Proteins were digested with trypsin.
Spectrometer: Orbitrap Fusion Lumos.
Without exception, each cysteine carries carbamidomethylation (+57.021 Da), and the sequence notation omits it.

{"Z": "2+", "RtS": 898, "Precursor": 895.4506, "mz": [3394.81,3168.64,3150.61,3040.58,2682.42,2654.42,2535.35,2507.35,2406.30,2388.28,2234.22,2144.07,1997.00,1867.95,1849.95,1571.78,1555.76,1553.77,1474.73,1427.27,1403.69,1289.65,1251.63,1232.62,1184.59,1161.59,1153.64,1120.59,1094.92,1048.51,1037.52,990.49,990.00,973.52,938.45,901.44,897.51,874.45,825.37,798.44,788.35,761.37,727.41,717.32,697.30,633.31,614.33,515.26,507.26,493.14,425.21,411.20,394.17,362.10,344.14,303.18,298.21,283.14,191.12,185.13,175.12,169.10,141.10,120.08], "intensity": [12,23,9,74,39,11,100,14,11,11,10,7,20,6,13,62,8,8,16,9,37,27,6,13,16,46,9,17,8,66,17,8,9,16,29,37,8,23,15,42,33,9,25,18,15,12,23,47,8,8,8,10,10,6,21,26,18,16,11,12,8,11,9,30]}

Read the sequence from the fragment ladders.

The precursor, m/z 895.4506 with charge state 2+, has neutral mass 1788.887 Da.

The y series is read from the C-terminus and starts from water plus a proton (19.018):
y1 175.12: +156.10 = R
y3 425.21: +250.09 = possibly S + Y
y5 717.32: +292.11 = possibly E + Y
y6 788.35: +71.03 = A
y7 901.44: +113.09 = L/I
y8 1048.51: +147.07 = F
y9 1161.59: +113.08 = L/I
y10 1232.62: +71.03 = A
y11 1289.65: +57.03 = G
y12 1403.69: +114.04 = N
y13 1474.73: +71.04 = A
y14 1571.78: +97.05 = P
Step from the final y ion to the whole peptide (MH+): 218.11 = possibly A + F

What the steps support is [218.11 Da]PANGALFLA[292.11 Da][250.09 Da]R; they leave the rest open. L is written for L/I.

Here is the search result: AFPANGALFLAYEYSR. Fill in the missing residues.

218.11 Da is AF, whose residues add up to 218.106.
292.11 Da is YE, whose residues add up to 292.106.
250.09 Da is YS, whose residues add up to 250.095.
Peptide mass: 1788.884 Da (calculated).

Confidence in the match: almost certain
Fragment annotation: 120.08 is imm F, 175.12 is y1, 191.12 is a2, 283.14 is int. PAN, 411.20 is int. PANGA, 425.21 is y3, 717.32 is y5, 788.35 is y6, 901.44 is y7, 1048.51 is y8, 1161.59 is y9, 1232.62 is y10, 1289.65 is y11, 1403.69 is y12, 1474.73 is y13, 1553.77 is y14-H2O, 1571.78 is y14